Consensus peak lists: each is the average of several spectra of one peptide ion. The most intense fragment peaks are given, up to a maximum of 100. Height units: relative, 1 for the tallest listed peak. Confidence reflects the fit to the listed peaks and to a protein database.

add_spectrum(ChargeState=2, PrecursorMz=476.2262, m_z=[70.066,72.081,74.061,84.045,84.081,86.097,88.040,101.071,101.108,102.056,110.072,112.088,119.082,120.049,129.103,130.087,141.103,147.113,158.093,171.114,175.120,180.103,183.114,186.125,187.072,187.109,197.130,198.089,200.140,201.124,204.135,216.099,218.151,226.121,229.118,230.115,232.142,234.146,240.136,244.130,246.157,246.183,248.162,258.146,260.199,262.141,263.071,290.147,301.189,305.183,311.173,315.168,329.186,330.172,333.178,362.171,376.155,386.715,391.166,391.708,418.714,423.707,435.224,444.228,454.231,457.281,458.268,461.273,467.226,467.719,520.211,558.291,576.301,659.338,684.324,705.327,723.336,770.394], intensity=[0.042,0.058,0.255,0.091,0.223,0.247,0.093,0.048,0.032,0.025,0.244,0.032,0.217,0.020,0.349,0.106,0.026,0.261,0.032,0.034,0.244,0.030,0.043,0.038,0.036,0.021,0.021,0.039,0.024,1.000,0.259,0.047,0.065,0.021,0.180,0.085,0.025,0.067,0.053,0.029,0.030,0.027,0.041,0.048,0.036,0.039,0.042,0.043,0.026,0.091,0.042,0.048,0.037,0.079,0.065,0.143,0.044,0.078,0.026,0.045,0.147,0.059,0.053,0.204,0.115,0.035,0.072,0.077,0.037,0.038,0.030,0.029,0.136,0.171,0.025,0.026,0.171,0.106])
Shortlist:
1. DLM[Oxidation]DKEGK	secure
PTMs: oxidation on M3 | Chemical formula: C38H66N10O16S | Calculated mass: 950.4379 Da | From protein: Multidrug efflux pump subunit AcrB (acrB, P31224) | Location: 951-958 | Order taken from the database: none
Fragment ions: 201.124 [a2] | 129.103 [y1-18] | 147.113 [y1] | 204.135 [y2] | 86.097 [immonium L/I] | 84.081 [immonium K-17] | 444.228 [p-64^2] | 229.118 [b2] | 659.338 [y6-64] | 723.336 [y6] | 418.714 [y7^2] | 362.171 [y6^2] | 576.301 [y5] | 130.087 [y1-17] | 88.040 [a1] | 84.045 [immonium E-18] | 330.172 [y6-64^2] | 386.715 [y7-64^2] | 461.273 [y4] | 333.178 [y3] | 240.136 [int KE-18] | 315.168 [y3-18] | 258.146 [int KE] | 376.155 [b3] | 263.071 [int M[Oxidation]D] | 186.125 [y2-18] | 467.719 [p-17^2] | 467.226 [p-18^2] | 187.072 [int EG] | 101.108 [immonium K] | 520.211 [int M[Oxidation]DKE] | 558.291 [y5-18] | 244.130 [int DK] | 391.166 [int M[Oxidation]DK] | 705.327 [y6-18] | 684.324 [b6-64] | 102.056 [immonium E] | 187.109 [y2-17]

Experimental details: Source species: Escherichia coli. Fragmentation method: HCD.